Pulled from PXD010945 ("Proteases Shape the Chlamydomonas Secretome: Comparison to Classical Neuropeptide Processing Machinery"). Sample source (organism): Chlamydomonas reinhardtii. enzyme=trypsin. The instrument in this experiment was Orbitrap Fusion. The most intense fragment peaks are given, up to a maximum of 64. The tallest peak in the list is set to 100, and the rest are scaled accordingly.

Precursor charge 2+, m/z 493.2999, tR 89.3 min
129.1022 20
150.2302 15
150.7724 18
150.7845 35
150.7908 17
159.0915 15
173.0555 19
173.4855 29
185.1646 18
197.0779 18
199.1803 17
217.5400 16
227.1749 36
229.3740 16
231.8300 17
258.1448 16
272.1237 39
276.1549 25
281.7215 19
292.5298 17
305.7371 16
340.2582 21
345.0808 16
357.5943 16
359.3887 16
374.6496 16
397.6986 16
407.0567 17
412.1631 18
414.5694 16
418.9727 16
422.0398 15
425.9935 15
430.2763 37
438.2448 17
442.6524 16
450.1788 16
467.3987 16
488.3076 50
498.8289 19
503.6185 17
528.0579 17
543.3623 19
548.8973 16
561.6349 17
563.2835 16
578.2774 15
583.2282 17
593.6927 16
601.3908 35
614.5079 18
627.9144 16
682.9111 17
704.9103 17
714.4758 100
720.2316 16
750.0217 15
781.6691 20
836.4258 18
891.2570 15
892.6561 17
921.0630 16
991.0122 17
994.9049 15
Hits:
1. DGVLLLVEK: 99%
Modified residues: none
Elemental formula: C45H80N10O14
Theoretical neutral mass: 984.5855 Da
Matched intensity: 25%
Bond coverage: 5 of 8
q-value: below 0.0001
Residues the ladder does not order: D1-G2, L6-V7, E8-K9
Peaks accounted for:
- y6, 714.4758
- y4, 488.3076
- b3, 272.1237
- y5, 601.3908
- y2, 276.1549
- internal LLL, 340.2582
- y1-H2O, 129.1022
- b2, 173.0555
- y2-H2O, 258.1448